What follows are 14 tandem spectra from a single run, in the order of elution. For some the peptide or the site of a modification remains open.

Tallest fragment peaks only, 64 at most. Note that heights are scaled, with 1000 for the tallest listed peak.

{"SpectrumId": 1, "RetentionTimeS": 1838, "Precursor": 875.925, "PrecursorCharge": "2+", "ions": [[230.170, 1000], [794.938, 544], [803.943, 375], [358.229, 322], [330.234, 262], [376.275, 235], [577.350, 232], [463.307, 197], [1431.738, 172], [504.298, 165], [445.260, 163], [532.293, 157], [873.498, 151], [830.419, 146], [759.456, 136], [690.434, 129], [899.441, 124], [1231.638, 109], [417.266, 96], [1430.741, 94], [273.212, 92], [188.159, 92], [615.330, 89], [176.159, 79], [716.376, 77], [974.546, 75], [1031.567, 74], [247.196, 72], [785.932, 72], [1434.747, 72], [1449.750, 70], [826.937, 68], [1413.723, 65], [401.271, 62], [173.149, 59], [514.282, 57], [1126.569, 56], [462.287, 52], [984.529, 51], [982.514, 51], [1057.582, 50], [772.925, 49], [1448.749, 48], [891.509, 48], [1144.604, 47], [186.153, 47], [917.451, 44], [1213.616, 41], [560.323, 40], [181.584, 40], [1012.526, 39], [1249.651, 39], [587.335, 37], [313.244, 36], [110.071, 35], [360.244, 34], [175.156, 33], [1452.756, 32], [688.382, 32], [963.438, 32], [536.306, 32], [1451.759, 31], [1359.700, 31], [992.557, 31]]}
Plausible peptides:
- (tmt)-QSSM(ox)TNS(ph)INSK(tmt): 80%
- (tmt)-QSSM(ox)T(ph)NSINSK(tmt): 15%
These differ only in where the modification sits.
Assignments, taking the likeliest candidate: 230.170 is whole tag, 330.234 is a1+, 358.229 is b1+, 376.275 is y1+, 417.266 is a2+, 445.260 is b2+, 463.307 is y2+, 504.298 is a3+, 514.282 is b3-H2O+, 532.293 is b3+, 560.323 is y3-NH3+, 577.350 is y3+, 615.330 is b4-CH4SO+, 690.434 is y4+, 716.376 is b5-CH4SO+, 759.456 is y5-H3PO4+, 826.937 is precursor-H3PO4++, 830.419 is b6-CH4SO+, 873.498 is y6-H3PO4+, 963.438 is b7-H3PO4+, 974.546 is y7-H3PO4+

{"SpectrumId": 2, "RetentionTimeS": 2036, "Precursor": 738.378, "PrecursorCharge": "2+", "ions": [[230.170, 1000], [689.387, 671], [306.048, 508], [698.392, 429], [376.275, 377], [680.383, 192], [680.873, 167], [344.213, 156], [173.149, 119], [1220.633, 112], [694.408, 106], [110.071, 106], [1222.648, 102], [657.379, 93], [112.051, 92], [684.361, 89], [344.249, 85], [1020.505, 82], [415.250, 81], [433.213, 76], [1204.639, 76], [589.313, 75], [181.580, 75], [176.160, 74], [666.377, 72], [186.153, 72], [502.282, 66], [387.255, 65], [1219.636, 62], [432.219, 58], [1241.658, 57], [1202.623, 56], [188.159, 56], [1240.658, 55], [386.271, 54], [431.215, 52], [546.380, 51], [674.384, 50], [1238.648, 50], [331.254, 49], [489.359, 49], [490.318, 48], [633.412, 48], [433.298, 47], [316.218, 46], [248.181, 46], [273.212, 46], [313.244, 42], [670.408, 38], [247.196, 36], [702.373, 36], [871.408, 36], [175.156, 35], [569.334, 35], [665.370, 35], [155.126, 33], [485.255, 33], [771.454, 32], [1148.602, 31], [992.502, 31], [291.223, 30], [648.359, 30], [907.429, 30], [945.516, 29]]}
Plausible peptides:
- (tmt)-NASSS(ph)SSGIK(tmt): 60%
- (tmt)-NASSSS(ph)SGIK(tmt): 30%
- (tmt)-NASS(ph)SSSGIK(tmt): 5%
These differ only in where the modification sits.
Assignments, taking the likeliest candidate: 230.170 is whole tag, 316.218 is a1+, 344.213 is b1+, 376.275 is y1+, 387.255 is a2+, 415.250 is b2+, 485.255 is b3-NH3+, 489.359 is y2+, 502.282 is b3+, 546.380 is y3+, 589.313 is b4+, 633.412 is y4+, 689.387 is precursor-H3PO4++

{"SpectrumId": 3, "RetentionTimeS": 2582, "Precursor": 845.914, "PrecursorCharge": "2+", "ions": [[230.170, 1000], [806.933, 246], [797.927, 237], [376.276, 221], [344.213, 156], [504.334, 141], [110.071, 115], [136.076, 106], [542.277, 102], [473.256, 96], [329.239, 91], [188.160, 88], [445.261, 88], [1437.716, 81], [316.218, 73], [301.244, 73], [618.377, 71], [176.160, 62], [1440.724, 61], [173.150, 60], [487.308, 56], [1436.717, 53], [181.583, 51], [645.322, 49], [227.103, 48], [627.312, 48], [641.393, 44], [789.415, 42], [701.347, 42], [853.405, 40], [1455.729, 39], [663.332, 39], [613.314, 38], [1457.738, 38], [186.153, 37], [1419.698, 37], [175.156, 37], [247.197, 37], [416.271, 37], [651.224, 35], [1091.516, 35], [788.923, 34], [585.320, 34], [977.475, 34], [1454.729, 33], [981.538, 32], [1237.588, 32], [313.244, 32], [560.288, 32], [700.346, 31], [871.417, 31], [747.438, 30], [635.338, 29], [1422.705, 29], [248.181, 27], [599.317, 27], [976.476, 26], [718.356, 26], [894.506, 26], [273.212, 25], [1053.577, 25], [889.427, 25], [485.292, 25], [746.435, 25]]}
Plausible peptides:
- (tmt)-NESAS(ph)FQNQK(tmt): 80%
- (tmt)-NES(ph)ASFQNQK(tmt): 15%
These differ only in where the modification sits.
Assignments, taking the likeliest candidate: 230.170 is whole tag, 316.218 is a1+, 344.213 is b1+, 376.276 is y1+, 445.261 is a2+, 473.256 is b2+, 487.308 is y2-NH3+, 504.334 is y2+, 542.277 is b3-H2O+, 560.288 is b3+, 613.314 is b4-H2O+, 618.377 is y3+, 700.346 is b5-H3PO4+, 746.435 is y4+

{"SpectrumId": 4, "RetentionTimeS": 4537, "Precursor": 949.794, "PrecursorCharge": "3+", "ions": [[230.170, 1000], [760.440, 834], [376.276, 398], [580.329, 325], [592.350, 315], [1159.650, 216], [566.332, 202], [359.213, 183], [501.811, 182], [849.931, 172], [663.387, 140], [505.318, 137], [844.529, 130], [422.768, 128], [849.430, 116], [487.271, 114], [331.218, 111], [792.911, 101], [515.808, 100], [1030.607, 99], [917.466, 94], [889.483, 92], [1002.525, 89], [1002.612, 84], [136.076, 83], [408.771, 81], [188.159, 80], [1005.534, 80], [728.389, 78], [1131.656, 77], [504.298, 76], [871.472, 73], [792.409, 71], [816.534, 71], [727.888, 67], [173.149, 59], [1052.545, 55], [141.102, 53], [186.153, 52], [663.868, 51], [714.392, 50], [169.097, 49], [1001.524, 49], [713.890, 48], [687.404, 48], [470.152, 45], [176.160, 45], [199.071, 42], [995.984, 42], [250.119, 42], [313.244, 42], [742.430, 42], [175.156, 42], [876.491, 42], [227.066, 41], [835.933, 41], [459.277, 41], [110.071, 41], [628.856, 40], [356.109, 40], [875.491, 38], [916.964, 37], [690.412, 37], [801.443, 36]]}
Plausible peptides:
- (tmt)-EQK(tmt)WEPS(ph)EENYEPASEK(tmt): 99%
Assignments: 136.076 is imm(Y), 141.102 is int(PA-CO), 169.097 is int(PA), 230.170 is whole tag, 331.218 is a1+, 359.213 is b1+, 376.276 is y1+, 422.768 is b3++, 459.277 is a2+, 487.271 is b2+, 505.318 is y2+, 515.808 is b4++, 580.329 is b5++, 592.350 is y3+, 628.856 is b6++, 663.387 is y4+, 727.888 is b8-H3PO4++, 728.389 is b8-H3PO4++ iso1, 742.430 is y5-H2O+, 760.440 is y5+, 792.409 is b9-H3PO4++, 792.911 is b9-H3PO4++ iso1, 801.443 is int(QK(tmt)WE), 816.534 is a3+, 844.529 is b3+, 849.430 is b10-H3PO4++, 849.931 is b10-H3PO4++ iso1, 871.472 is y6-H2O+, 889.483 is y6+, 1002.612 is a4+, 1030.607 is b4+, 1052.545 is y7+, 1131.656 is a5+, 1159.650 is b5+

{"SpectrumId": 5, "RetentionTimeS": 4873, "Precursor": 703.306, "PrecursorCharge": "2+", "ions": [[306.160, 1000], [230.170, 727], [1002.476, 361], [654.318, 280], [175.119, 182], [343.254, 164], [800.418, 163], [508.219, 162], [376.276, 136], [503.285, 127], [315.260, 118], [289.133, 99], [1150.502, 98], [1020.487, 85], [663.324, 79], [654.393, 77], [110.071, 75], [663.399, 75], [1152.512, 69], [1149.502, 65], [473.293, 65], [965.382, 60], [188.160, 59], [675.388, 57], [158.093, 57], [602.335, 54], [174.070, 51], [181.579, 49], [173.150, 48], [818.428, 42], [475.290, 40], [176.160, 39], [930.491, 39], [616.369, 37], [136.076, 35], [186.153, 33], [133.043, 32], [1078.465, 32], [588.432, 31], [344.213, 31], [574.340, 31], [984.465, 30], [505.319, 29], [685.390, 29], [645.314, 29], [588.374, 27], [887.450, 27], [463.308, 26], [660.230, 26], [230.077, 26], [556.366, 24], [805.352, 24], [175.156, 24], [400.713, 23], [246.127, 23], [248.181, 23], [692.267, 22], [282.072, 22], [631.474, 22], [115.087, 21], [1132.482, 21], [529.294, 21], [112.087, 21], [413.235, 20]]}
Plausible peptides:
- (tmt)-LC(cam)LS(ph)DSDMR: 98%
Assignments: 112.087 is imm(R-NH3), 133.043 is imm(C(cam)), 158.093 is y1-NH3+, 175.119 is y1+, 230.170 is whole tag, 289.133 is y2-NH3+, 306.160 is y2+, 315.260 is a1+, 343.254 is b1+, 475.290 is a2+, 503.285 is b2+, 508.219 is y4+, 588.374 is a3+, 616.369 is b3+, 654.318 is precursor-H3PO4++, 685.390 is b4-H3PO4+, 692.267 is y6-H3PO4+, 800.418 is b5-H3PO4+, 805.352 is y7-H3PO4+, 887.450 is b6-H3PO4+, 965.382 is y8-H3PO4+, 1002.476 is b7-H3PO4+

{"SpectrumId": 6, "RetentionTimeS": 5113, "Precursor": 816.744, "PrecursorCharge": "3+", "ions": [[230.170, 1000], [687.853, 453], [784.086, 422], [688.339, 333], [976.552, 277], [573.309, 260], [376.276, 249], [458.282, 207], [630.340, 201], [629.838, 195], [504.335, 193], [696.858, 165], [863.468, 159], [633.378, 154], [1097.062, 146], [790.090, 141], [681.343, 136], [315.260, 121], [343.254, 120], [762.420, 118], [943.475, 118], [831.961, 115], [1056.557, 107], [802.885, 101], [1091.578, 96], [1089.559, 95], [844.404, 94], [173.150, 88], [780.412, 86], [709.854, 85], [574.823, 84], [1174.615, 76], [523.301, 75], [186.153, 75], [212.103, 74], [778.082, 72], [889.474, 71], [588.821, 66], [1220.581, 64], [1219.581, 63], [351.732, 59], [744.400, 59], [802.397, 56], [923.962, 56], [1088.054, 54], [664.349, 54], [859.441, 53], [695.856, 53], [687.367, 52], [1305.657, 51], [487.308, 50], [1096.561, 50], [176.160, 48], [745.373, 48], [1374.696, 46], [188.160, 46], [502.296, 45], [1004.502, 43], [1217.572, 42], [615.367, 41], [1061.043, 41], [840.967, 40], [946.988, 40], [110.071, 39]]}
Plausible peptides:
- (tmt)-IDDDK(tmt)MT(ph)DLTEEQK(tmt): 99%
Assignments: 230.170 is whole tag, 315.260 is a1+, 343.254 is b1+, 376.276 is y1+, 458.282 is b2+, 487.308 is y2-NH3+, 504.335 is y2+, 523.301 is b5++, 573.309 is b3+, 588.821 is b6++, 615.367 is y3-H2O+, 630.340 is b7-H3PO4++, 633.378 is y3+, 687.853 is b8-H3PO4++, 688.339 is b4+, 762.420 is y4+, 784.086 is precursor-H3PO4+++, 831.961 is y10-H3PO4++, 859.441 is b11-H3PO4++, 863.468 is y5+, 889.474 is y11-H3PO4++, 923.962 is b12-H3PO4++, 946.988 is y12-H3PO4++, 976.552 is y6+, 1004.502 is y13-H3PO4++, 1091.578 is y7+, 1174.615 is y8-H3PO4+, 1305.657 is y9-H3PO4+, 1374.696 is b8-H3PO4+

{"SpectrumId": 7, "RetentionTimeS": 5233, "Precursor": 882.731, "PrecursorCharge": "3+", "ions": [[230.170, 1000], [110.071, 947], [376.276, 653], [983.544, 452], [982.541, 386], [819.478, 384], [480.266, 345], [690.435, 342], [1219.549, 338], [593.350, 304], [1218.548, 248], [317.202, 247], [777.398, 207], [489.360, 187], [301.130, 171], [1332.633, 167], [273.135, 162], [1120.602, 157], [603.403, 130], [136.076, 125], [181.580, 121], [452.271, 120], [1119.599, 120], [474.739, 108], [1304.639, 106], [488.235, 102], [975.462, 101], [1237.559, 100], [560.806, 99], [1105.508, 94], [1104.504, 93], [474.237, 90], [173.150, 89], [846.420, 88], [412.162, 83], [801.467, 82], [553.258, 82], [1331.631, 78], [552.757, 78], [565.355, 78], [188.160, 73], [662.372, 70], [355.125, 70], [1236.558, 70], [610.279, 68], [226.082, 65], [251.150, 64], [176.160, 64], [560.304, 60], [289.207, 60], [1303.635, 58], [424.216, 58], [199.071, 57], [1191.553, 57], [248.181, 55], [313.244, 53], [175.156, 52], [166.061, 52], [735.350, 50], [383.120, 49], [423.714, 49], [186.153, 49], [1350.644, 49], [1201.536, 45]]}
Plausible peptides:
- (tmt)-SYIS(ph)DS(ph)EENIHYESNIK(tmt): 99%
Assignments: 110.071 is imm(H), 136.076 is imm(Y), 230.170 is whole tag, 251.150 is int(IH), 273.135 is int(HY-CO), 289.207 is a1+, 301.130 is int(HY), 317.202 is b1+, 376.276 is y1+, 452.271 is a2+, 480.266 is b2+, 489.360 is y2+, 560.304 is y7++, 565.355 is a3+, 593.350 is b3+, 603.403 is y3+, 662.372 is b4-H3PO4+, 690.435 is y4+, 777.398 is b5-H3PO4+, 801.467 is y5-H2O+, 819.478 is y5+, 982.541 is y6+, 983.544 is y6+ iso1, 1119.599 is y7+, 1120.602 is y7+ iso1

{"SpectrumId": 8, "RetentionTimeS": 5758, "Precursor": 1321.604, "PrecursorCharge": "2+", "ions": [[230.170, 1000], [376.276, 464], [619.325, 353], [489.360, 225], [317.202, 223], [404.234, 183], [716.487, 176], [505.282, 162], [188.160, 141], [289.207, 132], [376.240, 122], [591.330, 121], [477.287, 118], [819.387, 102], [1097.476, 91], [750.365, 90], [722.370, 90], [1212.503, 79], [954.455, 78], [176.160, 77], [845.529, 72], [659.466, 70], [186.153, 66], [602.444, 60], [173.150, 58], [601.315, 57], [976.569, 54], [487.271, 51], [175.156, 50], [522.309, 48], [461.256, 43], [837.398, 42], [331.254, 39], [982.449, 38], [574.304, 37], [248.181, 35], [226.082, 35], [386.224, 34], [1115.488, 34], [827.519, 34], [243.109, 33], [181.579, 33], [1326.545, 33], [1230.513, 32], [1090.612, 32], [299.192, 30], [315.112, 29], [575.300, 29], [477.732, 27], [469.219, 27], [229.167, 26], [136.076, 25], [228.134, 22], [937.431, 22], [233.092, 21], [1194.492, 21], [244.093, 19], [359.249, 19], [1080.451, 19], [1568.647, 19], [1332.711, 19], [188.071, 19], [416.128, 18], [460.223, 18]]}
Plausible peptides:
- (tmt)-SSTNMS(ph)YDDNQNMEGGLLK(tmt): 90%
Assignments: 136.076 is imm(Y), 226.082 is int(EGG-H2O), 228.134 is int(GGL), 230.170 is whole tag, 243.109 is int(NQ), 244.093 is int(EGG), 289.207 is a1+, 317.202 is b1+, 359.249 is y1-NH3+, 376.240 is a2+, 376.276 is y1+, 386.224 is b2-H2O+, 404.234 is b2+, 477.287 is a3+, 487.271 is b3-H2O+, 489.360 is y2+, 505.282 is b3+, 591.330 is a4+, 601.315 is b4-H2O+, 602.444 is y3+, 619.325 is b4+, 659.466 is y4+, 716.487 is y5+, 722.370 is a5+, 750.365 is b5+, 819.387 is b6-H3PO4+, 827.519 is y6-H2O+, 845.529 is y6+, 976.569 is y7+, 982.449 is b7-H3PO4+, 1090.612 is y8+, 1097.476 is b8-H3PO4+, 1212.503 is b9-H3PO4+, 1326.545 is b10-H3PO4+, 1332.711 is y10+, 1568.647 is b12-H3PO4+

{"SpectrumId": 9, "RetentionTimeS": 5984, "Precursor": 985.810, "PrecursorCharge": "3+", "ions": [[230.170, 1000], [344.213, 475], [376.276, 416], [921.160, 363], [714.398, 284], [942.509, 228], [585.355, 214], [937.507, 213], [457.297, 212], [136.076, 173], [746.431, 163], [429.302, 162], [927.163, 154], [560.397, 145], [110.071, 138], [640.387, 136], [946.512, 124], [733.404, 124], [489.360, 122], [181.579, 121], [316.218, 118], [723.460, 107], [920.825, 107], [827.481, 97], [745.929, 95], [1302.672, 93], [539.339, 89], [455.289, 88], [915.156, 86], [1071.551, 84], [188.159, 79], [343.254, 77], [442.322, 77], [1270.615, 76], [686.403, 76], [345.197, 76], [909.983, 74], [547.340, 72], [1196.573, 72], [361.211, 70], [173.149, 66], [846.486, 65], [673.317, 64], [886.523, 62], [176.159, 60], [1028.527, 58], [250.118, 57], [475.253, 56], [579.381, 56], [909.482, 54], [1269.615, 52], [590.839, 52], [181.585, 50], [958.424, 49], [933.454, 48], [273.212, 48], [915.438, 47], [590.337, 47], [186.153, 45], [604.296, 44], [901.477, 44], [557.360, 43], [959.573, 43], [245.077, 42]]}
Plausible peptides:
- (tmt)-NIQEIDEES(ph)PLTS(ph)NSLRTYK(tmt): 55%
- (tmt)-NIQEIDEES(ph)PLTSNS(ph)LRTYK(tmt): 35%
- (tmt)-NIQEIDEES(ph)PLT(ph)SNSLRTYK(tmt): 5%
These differ only in where the modification sits.
Assignments, taking the likeliest candidate: 136.076 is imm(Y), 230.170 is whole tag, 316.218 is a1+, 344.213 is b1+, 376.276 is y1+, 429.302 is a2+, 455.289 is y5++, 457.297 is b2+, 539.339 is y2+, 557.360 is a3+, 585.355 is b3+, 590.337 is y8-H3PO4++, 590.839 is y8-H3PO4++ iso1, 640.387 is y3+, 686.403 is a4+, 714.398 is b4+, 745.929 is y11-H3PO4++, 746.431 is y11-H3PO4++ iso1, 827.481 is b5+, 942.509 is b6+, 1071.551 is b7+, 1269.615 is b9-H3PO4+, 1270.615 is b9-H3PO4+ iso1

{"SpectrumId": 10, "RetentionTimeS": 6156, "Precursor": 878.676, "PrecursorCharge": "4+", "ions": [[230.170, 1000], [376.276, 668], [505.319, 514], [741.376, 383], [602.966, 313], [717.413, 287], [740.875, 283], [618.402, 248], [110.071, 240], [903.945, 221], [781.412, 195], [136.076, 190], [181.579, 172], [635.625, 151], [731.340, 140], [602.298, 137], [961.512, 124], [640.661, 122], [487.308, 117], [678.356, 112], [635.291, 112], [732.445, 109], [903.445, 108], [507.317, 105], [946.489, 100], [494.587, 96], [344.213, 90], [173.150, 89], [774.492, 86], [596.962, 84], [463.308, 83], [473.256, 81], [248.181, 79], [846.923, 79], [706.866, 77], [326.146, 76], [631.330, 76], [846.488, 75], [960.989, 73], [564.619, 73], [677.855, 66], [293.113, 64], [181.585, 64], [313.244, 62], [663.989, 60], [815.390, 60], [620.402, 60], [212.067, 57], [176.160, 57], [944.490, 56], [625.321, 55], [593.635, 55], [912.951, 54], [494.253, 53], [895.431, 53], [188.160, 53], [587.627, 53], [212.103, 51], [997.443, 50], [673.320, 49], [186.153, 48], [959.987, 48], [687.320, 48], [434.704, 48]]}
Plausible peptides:
- (tmt)-NEEEHEK(tmt)GS(ph)PNNIYEELDNNLEK(tmt): 99%
Assignments: 110.071 is imm(H), 136.076 is imm(Y), 212.103 is int(PN), 230.170 is whole tag, 293.113 is int(YE), 326.146 is int(PNN), 344.213 is b1+, 376.276 is y1+, 434.704 is b5++, 473.256 is b2+, 487.308 is y2-H2O+, 505.319 is y2+, 602.298 is b3+, 618.402 is y3+, 635.291 is b12+++, 635.625 is b12+++ iso1, 677.855 is b7++, 731.340 is b4+, 732.445 is y4+, 740.875 is b9-H3PO4++, 741.376 is b9-H3PO4++ iso1, 846.488 is y5+, 903.445 is b12-H3PO4++, 903.945 is b12-H3PO4++ iso1, 944.490 is y6-NH3+, 959.987 is b13-H3PO4++, 961.512 is y6+, 997.443 is b6+

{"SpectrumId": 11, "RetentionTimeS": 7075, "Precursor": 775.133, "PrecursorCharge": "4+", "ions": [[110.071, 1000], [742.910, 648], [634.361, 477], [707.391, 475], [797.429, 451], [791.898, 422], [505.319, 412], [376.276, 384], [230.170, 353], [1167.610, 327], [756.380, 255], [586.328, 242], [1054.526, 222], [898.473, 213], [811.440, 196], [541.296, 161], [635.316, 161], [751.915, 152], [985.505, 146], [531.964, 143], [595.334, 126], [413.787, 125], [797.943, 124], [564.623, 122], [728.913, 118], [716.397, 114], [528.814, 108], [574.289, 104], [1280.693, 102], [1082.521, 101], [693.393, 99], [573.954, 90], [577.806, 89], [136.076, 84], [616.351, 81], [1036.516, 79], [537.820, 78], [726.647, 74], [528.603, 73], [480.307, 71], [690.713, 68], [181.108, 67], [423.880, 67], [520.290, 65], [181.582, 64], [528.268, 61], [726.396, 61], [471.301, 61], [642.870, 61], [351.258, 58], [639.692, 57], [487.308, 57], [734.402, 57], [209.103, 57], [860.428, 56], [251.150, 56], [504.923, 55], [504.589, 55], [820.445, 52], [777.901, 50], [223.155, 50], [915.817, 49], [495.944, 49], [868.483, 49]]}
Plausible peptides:
- (tmt)-K(tmt)RT(ph)DDDIEAHLLS(ph)STYEEK(tmt): 95%
Assignments: 110.071 is imm(H), 136.076 is imm(Y), 181.108 is int(AH-CO), 209.103 is int(AH), 223.155 is int(HL-CO), 230.170 is whole tag, 251.150 is int(HL), 376.276 is y1+, 413.787 is b3-H3PO4++, 423.880 is b6+++, 471.301 is b4-H3PO4++, 487.308 is y2-H2O+, 504.589 is b8+++, 504.923 is b8+++ iso1, 505.319 is y2+, 520.290 is b4++, 528.268 is b9+++, 528.603 is b9+++ iso1, 528.814 is b5-H3PO4++, 573.954 is b10+++, 574.289 is b10+++ iso1, 577.806 is b5++, 586.328 is b6-H3PO4++, 616.351 is y3-H2O+, 634.361 is y3+, 635.316 is b6++, 642.870 is b7-H3PO4++, 707.391 is b8-H3PO4++, 742.910 is b9-H3PO4++, 756.380 is b8++, 791.898 is b9++, 797.429 is y4+, 811.440 is b10-H3PO4++, 860.428 is b10++, 898.473 is y5+, 985.505 is y6+, 1054.526 is y7-H3PO4+, 1167.610 is y8-H3PO4+, 1280.693 is y9-H3PO4+

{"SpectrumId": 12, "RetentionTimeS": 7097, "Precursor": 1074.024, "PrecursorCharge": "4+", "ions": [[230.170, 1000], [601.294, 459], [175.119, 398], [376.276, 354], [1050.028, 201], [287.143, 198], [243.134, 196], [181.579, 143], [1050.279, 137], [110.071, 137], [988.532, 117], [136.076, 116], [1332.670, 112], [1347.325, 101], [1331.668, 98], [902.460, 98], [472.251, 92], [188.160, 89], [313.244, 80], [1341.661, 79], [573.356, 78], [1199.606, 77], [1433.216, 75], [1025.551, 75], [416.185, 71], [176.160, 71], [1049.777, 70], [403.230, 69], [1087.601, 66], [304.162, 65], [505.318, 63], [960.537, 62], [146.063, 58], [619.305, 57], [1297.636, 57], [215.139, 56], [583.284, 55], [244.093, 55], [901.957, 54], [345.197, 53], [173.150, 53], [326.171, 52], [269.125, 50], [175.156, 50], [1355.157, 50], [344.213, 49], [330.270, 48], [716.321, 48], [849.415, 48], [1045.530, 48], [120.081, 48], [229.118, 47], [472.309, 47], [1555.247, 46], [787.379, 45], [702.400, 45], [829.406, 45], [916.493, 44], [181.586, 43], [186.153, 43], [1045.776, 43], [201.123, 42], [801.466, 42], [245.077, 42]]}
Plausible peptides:
- (ac)-MLETNK(tmt)VEDATVNEYVERPEEFNK(tmt)LDES(ph)VER: 90%
Assignments: 120.081 is imm(F), 136.076 is imm(Y), 146.063 is a1+, 175.119 is y1+, 230.170 is whole tag, 287.143 is b2+, 304.162 is y2+, 403.230 is y3+, 416.185 is b3+, 472.251 is y4-H3PO4+, 573.356 is int(TNK(tmt)), 601.294 is y5-H3PO4+, 702.400 is int(ETNK(tmt)), 716.321 is y6-H3PO4+, 829.406 is y7-H3PO4+, 901.957 is y13-H3PO4++, 902.460 is y13-H3PO4++ iso1, 960.537 is a6+, 988.532 is b6+, 1087.601 is b7+, 1331.668 is b9+, 1332.670 is b9+ iso1

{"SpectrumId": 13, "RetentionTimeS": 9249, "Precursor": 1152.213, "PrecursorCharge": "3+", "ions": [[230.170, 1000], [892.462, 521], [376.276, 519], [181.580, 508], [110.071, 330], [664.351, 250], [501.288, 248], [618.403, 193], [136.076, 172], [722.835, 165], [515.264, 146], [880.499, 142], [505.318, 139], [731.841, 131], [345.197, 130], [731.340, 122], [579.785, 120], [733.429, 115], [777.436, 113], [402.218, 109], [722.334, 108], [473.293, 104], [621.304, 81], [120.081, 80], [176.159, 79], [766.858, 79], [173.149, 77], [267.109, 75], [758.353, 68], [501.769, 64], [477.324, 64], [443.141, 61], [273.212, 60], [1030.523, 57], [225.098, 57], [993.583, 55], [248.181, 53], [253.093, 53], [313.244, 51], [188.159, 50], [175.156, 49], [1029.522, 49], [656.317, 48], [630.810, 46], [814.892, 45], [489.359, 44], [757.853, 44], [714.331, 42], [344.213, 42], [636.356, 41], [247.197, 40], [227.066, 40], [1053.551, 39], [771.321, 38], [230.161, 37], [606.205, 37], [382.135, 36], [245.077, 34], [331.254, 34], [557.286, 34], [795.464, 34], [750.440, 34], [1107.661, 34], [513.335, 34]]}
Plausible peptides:
- (tmt)-DGVYLDHET(ph)SDALYTDEDLLFDLEK(tmt): 85%
- (tmt)-DGVYLDHETS(ph)DALYTDEDLLFDLEK(tmt): 10%
These differ only in where the modification sits.
Assignments, taking the likeliest candidate: 110.071 is imm(H), 120.081 is imm(F), 136.076 is imm(Y), 225.098 is int(DH-CO), 227.066 is int(DE-H2O), 230.170 is whole tag, 245.077 is int(DE), 253.093 is int(DH), 267.109 is int(HE), 345.197 is b1+, 376.276 is y1+, 382.135 is int(DHE), 402.218 is b2+, 473.293 is a3+, 501.288 is b3+, 505.318 is y2+, 515.264 is b7++, 579.785 is b8++, 618.403 is y3+, 621.304 is b9-H3PO4++, 636.356 is a4+, 664.351 is b4+, 722.334 is b11-H3PO4++, 722.835 is b11-H3PO4++ iso1, 733.429 is y4+, 757.853 is b12-H3PO4++, 758.353 is b12-H3PO4++ iso1, 771.321 is b11++, 777.436 is b5+, 880.499 is y5+, 892.462 is b6+, 993.583 is y6+, 1029.522 is b7+, 1030.523 is b7+ iso1

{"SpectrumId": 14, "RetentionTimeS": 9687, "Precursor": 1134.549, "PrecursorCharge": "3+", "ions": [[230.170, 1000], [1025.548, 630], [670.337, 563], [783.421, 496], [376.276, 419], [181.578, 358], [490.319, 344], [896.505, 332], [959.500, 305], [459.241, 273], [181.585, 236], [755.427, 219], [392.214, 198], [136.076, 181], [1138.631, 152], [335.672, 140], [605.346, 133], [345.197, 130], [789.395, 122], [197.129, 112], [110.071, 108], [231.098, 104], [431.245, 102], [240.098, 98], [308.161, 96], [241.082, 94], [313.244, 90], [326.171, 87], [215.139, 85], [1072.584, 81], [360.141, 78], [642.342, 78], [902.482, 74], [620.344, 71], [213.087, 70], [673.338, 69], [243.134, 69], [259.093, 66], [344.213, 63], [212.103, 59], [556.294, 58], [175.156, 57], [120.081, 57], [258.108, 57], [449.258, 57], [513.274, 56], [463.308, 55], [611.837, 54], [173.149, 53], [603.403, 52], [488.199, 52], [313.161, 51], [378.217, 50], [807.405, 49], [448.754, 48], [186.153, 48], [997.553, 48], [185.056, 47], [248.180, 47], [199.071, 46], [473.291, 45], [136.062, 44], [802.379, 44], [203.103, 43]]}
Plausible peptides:
- (tmt)-DNPNILEITEEQIYNSELGIS(ph)DDNK(tmt): 99%
Assignments: 136.076 is imm(Y), 197.129 is int(IT-H2O), 203.103 is int(TE-CO), 212.103 is int(NP), 213.087 is int(TE-H2O), 215.139 is int(IT), 230.170 is whole tag, 231.098 is int(TE), 240.098 is int(EQ-H2O), 241.082 is int(EE-H2O), 243.134 is int(LE), 258.108 is int(EQ), 259.093 is int(EE), 345.197 is b1+, 360.141 is int(TEE), 376.276 is y1+, 431.245 is a2+, 459.241 is b2+, 473.291 is y2-NH3+, 488.199 is int(TEEQ), 490.319 is y2+, 556.294 is b3+, 605.346 is y3+, 642.342 is a4+, 670.337 is b4+, 755.427 is a5+, 783.421 is b5+, 789.395 is y5-H3PO4+, 896.505 is b6+, 902.482 is y6-H3PO4+, 959.500 is y7-H3PO4+, 997.553 is a7+, 1025.548 is b7+, 1072.584 is y8-H3PO4+, 1138.631 is b8+

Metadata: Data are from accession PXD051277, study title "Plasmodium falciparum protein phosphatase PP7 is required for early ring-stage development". The sample was sourced from Plasmodium falciparum 3D7. Protease for the digest: trypsin. MS2 spectra: HCD, acquired on Orbitrap Eclipse.